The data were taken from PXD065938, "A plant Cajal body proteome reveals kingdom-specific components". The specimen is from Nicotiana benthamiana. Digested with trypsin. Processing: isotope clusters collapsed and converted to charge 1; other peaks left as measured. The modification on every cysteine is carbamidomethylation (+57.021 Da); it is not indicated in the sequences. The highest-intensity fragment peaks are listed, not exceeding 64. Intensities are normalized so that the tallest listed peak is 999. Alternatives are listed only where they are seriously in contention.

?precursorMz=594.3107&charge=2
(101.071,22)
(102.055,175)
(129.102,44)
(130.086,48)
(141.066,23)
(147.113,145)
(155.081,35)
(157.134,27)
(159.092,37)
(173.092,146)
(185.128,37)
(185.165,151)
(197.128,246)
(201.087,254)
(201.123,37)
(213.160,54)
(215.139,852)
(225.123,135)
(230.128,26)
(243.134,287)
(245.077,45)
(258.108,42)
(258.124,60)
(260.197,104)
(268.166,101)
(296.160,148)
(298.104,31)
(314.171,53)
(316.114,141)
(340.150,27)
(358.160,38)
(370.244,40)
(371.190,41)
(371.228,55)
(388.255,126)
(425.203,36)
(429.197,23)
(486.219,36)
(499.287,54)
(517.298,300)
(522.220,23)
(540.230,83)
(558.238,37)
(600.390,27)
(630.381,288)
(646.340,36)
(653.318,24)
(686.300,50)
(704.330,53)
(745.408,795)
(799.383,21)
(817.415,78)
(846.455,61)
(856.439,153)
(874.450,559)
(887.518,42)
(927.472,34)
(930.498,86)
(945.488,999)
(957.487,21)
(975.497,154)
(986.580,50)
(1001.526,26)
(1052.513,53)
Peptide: ELAEDIEQLK, 99%
Mods: none
Molecular formula: C51H86N12O20
Mass error: -1.1 ppm
Bonds covered: 8 of 9
Peak labels: 945.488 (y8) | 215.139 (a2) | 745.408 (y6) | 874.450 (y7) | 517.298 (y4) | 630.381 (y5) | 243.134 (b2) | 201.087 (internal AE) | 102.055 (a1) | 856.439 (y7-H2O) | 296.160 (b3-H2O) | 173.092 (internal AE-CO) | 147.113 (y1) | 316.114 (internal AED) | 225.123 (b2-H2O) | 388.255 (y3) | 260.197 (y2) | 540.230 (b5-H2O) | 371.228 (y3-NH3) | 499.287 (y4-H2O) | 314.171 (b3) | 130.086 (y1-NH3) | 245.077 (internal ED) | 129.102 (y1-H2O) | 258.108 (internal EQ) | 371.190 (internal IEQ) | 370.244 (y3-H2O) | 358.160 (internal EDI) | 185.128 (internal LA) | 558.238 (b5) | 486.219 (internal DIEQ) | 425.203 (b4-H2O) | 927.472 (y8-H2O) | 298.104 (internal AED-H2O) | 340.150 (internal EDI-H2O) | 157.134 (internal LA-CO) | 653.318 (b6-H2O) | 429.197 (internal LAED) | 101.071 (imm(Q))